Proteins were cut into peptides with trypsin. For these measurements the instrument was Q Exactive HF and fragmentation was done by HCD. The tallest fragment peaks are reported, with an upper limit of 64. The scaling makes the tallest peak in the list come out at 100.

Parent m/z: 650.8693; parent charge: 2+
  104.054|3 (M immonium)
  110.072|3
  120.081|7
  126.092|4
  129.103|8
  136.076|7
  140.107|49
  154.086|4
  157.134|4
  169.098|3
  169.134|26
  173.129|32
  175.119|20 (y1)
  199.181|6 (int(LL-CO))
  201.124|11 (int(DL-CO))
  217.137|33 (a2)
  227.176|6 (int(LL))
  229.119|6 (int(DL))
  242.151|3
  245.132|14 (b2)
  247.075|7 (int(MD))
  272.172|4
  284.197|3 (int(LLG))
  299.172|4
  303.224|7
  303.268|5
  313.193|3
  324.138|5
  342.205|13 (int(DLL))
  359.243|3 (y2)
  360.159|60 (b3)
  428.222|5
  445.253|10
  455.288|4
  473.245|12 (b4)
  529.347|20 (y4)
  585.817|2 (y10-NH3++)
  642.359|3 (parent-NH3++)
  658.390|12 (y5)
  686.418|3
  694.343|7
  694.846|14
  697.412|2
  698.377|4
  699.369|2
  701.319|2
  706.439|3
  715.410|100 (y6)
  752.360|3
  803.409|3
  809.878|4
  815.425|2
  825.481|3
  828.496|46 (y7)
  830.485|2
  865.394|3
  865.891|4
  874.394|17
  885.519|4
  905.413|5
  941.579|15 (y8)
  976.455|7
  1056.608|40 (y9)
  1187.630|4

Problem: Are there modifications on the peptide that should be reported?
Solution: Yes, this peptide carries propionylation on K10.

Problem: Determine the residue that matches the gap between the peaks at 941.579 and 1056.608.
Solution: The gap amounts to 115.029; the matching residue is aspartate (D) at residue mass 115.027.

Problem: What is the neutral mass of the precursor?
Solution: 1299.724 Da, calculated as (m/z − 1.00728) × 2.

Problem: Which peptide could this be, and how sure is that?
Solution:
#1 LMDLLGEGLK[Propionyl]R (confidence 90%)

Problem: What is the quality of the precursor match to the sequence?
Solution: theoretical_mz=650.8683; error=+1.5 ppm.